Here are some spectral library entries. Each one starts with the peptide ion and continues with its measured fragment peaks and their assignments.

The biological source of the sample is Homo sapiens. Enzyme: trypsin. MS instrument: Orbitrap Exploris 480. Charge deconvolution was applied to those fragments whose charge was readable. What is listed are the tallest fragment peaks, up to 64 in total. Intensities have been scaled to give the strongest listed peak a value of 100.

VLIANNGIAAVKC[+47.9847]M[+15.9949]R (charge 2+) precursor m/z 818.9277
136.076:5%
175.072:6%
175.119:100% y1+
185.165:23% a2+
213.160:58% b2+
214.119:5%
230.077:9%
256.129:15%
258.156:26% y2-CH4SO+
265.155:6%
284.197:5%
285.157:5% internal NGI
286.115:5% internal NNG
298.214:5% internal LIA
299.172:5% internal IAN
322.154:76% y2+
326.244:20% b3+
329.146:10%
340.125:5%
343.162:6%
347.204:7%
357.152:8% internal ANNG
397.281:6% b4+
409.150:17% y3-CH4SO+
436.184:5%
453.210:12%
473.148:78% y3+
503.210:13%
517.309:11%
524.246:6%
537.245:24% y4-CH4SO+
543.289:7%
566.294:7%
571.319:7%
601.243:93% y4+
608.341:6% b6-NH3+
623.316:6%
636.316:8% y5-CH4SO+
665.361:20% b7-NH3+
682.391:9% b7+
697.523:5%
698.417:5%
700.310:40% y5+
707.350:14% y6-CH4SO+
717.368:25%
735.376:5%
750.452:8%
760.412:5%
771.349:55% y6+
778.377:15%
842.386:76% y7+
850.408:6%
948.493:5% y9-CH4SO+
955.469:6% y8+
965.434:5%
1004.438:8%
1012.489:12% y9+
1020.438:9%
1022.455:52%
1126.537:6% y10+
1135.537:12%
1247.620:6% y12-CH4SO+
1250.567:9%
1364.610:7%
Posterior probability: 0.85